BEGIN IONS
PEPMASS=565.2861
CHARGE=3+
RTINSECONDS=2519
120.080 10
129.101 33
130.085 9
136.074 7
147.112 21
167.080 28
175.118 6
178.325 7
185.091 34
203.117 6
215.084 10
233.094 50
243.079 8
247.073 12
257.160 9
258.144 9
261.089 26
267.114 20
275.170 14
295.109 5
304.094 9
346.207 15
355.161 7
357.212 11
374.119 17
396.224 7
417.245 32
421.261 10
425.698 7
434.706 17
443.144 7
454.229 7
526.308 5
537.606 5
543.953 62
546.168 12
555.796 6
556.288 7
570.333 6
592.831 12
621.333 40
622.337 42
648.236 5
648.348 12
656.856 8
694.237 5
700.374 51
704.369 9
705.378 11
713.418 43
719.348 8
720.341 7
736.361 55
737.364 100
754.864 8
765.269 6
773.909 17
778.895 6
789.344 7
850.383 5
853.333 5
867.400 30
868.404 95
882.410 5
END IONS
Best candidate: M[Oxidation]FSQDEVKPGEAVIK
How sure: near certain
Modifications: oxidation on M1 | Calculated monoisotopic mass: 1692.8393 Da | Explained intensity: 30% | Measured neutral mass: 1692.836 Da | Residues the ladder does not order: D5-V7, P9-I14
What each peak is:
precursor-CH4SO+++: 543.953
y13++: 700.374
y7: 713.418
y1-H2O: 129.101
y1: 147.112
a2: 267.114
y14++: 773.909
y12-NH3++: 648.348
y11++: 592.831
y7++: 357.212
y8++: 421.261
immonium F: 120.080
y1-NH3: 130.085
y12++: 656.856
PGEAV internal: 454.229
PGEA internal: 355.161
b7-CH4SO: 789.344
b2: 295.109
b7: 853.333
y10-H2O++: 526.308
Apparently also in the isolation window: EMMDGFAAQK [z=2] - b2 261.089, y2 275.170, y3 346.207, y4 417.245, y6 621.333, y7 736.361, y8 867.400

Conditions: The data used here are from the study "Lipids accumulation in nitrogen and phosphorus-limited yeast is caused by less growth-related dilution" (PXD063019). Organisms in this study: Yarrowia lipolytica and Rhodotorula toruloides. Conditions of this sample: strain: IFO0880; material: cells; method: label-free data-dependent acquisition, Orbitrap Fusion Lumos. Protein cleavage by trypsin. Note that fragmentation was by HCD.